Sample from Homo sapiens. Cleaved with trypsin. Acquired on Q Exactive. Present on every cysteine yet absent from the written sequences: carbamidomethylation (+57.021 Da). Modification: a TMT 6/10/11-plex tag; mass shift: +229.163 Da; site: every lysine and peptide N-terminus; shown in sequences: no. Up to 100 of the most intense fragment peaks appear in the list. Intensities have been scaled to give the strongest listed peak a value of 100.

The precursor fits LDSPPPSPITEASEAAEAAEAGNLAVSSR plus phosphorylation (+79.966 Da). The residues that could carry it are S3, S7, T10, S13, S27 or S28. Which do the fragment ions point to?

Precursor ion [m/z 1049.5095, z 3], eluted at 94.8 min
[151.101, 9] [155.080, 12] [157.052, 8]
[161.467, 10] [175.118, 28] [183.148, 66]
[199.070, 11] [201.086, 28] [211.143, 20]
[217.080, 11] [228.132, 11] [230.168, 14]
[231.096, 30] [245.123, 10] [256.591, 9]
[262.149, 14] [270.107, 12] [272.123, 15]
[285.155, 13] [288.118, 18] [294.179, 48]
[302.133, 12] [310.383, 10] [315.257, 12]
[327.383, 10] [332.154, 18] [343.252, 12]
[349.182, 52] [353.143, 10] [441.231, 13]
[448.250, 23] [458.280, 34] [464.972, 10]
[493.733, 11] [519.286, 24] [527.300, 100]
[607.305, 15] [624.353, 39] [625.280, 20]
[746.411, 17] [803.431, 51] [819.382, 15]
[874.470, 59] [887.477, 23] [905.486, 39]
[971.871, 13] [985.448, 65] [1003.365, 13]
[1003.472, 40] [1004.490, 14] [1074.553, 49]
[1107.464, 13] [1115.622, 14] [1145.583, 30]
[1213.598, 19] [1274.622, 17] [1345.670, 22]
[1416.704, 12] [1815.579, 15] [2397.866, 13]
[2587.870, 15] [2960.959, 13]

Checked against b3 at 625.280 and b5 at 819.382: S3 fits, no fit for S7. When tested against b3 at 625.280, b7 at 1003.472 and b9 at 1213.598, the placement at S3 holds and the placement at T10 does not. S3 fits b3 at 625.280, b7 at 1003.472 and b9 at 1213.598; the alternative, S13, fails to. The peptide is LDS[Phospho]PPPSPITEASEAAEAAEAGNLAVSSR; the site is S3.

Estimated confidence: high
Fragment annotation: 175.12 y1, 183.15 internal-PI-CO, 199.07 internal-SE-H2O, 201.09 internal-EA, 211.14 internal-PI, 217.08 internal-SE, 228.13 internal-NL, 230.17 whole tag, 231.10 internal-TE, 245.12 y2-NH3, 262.15 y2, 270.11 internal-EAS-H2O, 272.12 internal-EAA, 285.16 internal-GNL, 288.12 internal-EAS, 302.13 internal-TEA, 315.26 a1, 332.15 y3-NH3, 343.25 b1, 349.18 y3, 441.23 internal-PITE, 448.25 y4, 458.28 b2, 519.29 y5, 527.30 b3-H3PO4, 624.35 b4-H3PO4, 625.28 b3, 746.41 y7, 803.43 y8, 819.38 b5, 874.47 y9, 905.49 b7-H3PO4, 985.45 b7-H2O, 1003.47 b7, 1074.55 y11, 1115.62 b9-H3PO4, 1145.58 y12, 1213.60 b9, 1274.62 y13, 1345.67 y14, 1416.70 y15